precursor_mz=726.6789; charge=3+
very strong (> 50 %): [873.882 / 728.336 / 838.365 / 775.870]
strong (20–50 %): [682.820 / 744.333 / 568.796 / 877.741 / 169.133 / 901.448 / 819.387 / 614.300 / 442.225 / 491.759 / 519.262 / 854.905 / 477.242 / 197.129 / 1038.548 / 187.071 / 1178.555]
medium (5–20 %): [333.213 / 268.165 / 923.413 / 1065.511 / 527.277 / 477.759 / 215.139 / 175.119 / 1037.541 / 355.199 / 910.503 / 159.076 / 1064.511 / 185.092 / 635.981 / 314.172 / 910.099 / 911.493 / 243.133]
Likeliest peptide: GESPVASPFQNYSSIHSQSR
Certainty: 99%
Alternatives: nothing close
PTMs: none | Calculated mass: 2177.0138 Da | Bond coverage: 10 of 19 | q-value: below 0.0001 | From protein: Anaphase-promoting complex subunit 1 (Anapc1, P53995) | Protein positions: 311-330 | Protein's organism: Mus musculus
What each peak is:
  159.076 a2
  175.119 y1
  187.071 b2
  268.165 internal PVA
  355.199 internal SPVA
  442.225 y8-H2O^2
  477.242 y4
  614.300 y5
  775.870 y13^2
  819.387 y14^2
  854.905 y15^2
  901.448 y8
  1064.511 y9
  1065.511 y9 M+1
  1178.555 y10

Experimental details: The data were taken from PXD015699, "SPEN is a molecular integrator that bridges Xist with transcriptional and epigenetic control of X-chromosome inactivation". Sample from Mus musculus. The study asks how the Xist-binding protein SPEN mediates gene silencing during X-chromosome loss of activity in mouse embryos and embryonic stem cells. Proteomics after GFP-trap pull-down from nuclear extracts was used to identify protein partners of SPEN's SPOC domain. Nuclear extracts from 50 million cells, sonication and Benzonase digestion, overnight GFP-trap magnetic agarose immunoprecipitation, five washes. Sample details: material: nuclear extract; extract: GFP-trap immunoprecipitate. Peptides were produced with trypsin as the protease. Instrument: Q Exactive HF-X; fragmentation: HCD.